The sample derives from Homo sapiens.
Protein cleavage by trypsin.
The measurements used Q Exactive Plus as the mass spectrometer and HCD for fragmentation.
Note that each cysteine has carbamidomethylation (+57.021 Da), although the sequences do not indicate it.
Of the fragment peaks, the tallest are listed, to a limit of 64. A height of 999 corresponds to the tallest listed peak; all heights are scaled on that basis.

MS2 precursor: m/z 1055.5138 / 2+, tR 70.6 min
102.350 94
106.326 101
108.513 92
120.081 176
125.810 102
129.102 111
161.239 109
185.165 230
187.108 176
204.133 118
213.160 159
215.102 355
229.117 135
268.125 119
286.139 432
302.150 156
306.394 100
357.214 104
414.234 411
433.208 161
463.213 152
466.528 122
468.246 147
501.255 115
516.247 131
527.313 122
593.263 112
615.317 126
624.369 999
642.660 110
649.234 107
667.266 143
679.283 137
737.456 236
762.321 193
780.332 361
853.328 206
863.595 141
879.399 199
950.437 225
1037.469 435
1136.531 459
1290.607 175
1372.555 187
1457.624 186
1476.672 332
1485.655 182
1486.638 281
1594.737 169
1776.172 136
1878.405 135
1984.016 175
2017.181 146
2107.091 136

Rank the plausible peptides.
LVSTDTEDIVSAVTSEGSDGK
Probability: 90%

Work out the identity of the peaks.
204.133 y2 | 463.213 y5 | 679.283 y7 | 780.332 y8 | 879.399 y9 | 950.437 y10 | 1037.469 y11 | 1136.531 y12 | 1594.737 y16 | 213.160 b2 | 129.102 y1-H2O | 187.108 y2-NH3 | 762.321 y8-H2O | 1476.672 y15-NH3 | 185.165 a2